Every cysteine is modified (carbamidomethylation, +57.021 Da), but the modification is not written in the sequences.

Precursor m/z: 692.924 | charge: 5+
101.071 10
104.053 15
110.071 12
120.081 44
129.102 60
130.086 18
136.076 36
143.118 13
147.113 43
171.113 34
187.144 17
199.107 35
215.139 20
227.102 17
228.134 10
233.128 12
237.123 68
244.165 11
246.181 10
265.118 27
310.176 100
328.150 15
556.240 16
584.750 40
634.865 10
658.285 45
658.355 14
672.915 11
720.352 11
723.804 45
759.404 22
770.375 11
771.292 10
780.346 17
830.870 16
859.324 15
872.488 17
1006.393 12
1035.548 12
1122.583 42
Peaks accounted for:
m/z 147.113: y1
m/z 310.176: y2
m/z 771.292: y6
m/z 556.240: y9^2
m/z 584.750: y10^2
m/z 658.285: y11^2
m/z 723.804: y12^2
m/z 780.346: y13^2
m/z 830.870: y14^2
m/z 199.107: b2
m/z 328.150: b3
m/z 770.375: b13^2
m/z 129.102: y1-H2O
m/z 130.086: y1-NH3
m/z 171.113: a2
m/z 187.144: internal-TI-CO
m/z 215.139: internal-TI
m/z 227.102: internal-PE
m/z 228.134: internal-LN
m/z 237.123: internal-YT-CO
m/z 265.118: internal-YT
m/z 101.071: immonium Q
m/z 104.053: immonium M
m/z 110.071: immonium H
m/z 120.081: immonium F
m/z 136.076: immonium Y
Interpretation: TPELNLDQFHDKTPYTIMFGPDKCGEDYK with an M+1 precursor (fairly confident)
Molecular formula: C154H227N37O50S2
Calculated mass: 3458.5799 Da
Intensity explained: 79%
Bond coverage: 12 of 28
Source protein: Calnexin (CANX, P27824)
Position in protein: 171-199
Taxon: Homo sapiens
Neutral mass: 3459.584 Da (M+1 peak)
Residues whose order the peaks leave open: T1-P2, L4-T13, P14-Y15, P21-K23, C24-D27

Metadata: Sampled organism(s): Homo sapiens. Sample conditions: method: strong cation exchange fractionation; extract: strong cation exchange peptide fraction; fraction: SCX fraction X. Enzymatic digestion was performed using trypsin. Which fragmentation method? HCD.